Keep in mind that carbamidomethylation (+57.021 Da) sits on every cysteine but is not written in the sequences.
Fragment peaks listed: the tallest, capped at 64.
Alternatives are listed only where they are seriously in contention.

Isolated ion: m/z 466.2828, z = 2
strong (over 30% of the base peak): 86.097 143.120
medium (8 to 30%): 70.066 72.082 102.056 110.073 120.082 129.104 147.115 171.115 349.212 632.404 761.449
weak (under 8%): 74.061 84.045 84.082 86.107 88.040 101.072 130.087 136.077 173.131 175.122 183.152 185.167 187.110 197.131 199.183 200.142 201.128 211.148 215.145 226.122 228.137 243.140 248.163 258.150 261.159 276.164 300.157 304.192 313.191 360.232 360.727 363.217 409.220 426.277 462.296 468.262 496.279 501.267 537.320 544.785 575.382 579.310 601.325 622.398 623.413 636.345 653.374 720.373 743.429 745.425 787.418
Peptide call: GLEGLLTTK
Certainty: 0.99
Calculated monoisotopic mass: 930.5386 Da
Precursor mass error: +13.4 ppm
Organism: Homo sapiens
Neutral mass: 930.551 Da
Peptide ends: one end was not made by the enzyme
Order taken from the database: G1-L2
Peak identities:
147.115 y(1)
248.163 y(2)
349.212 y(3)
462.296 y(4)
575.382 y(5)
632.404 y(6)
761.449 y(7)
171.115 b(2)
300.157 b(3)
129.104 y(1)-H2O
130.087 y(1)-NH3
743.429 y(7)-H2O
143.120 a(2)
74.061 imm. T
84.045 imm. E-H2O
84.082 imm. K-NH3
86.097 imm. L/I
102.056 imm. E

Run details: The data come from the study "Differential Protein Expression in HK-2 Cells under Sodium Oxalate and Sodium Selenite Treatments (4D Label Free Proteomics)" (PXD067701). The sample derives from Homo sapiens. Conditions of this sample: strain: HK-2; material: cells; treatment: sodium oxalate. Enzyme used for proteolysis: trypsin. Instrument and fragmentation method: Q Exactive, HCD.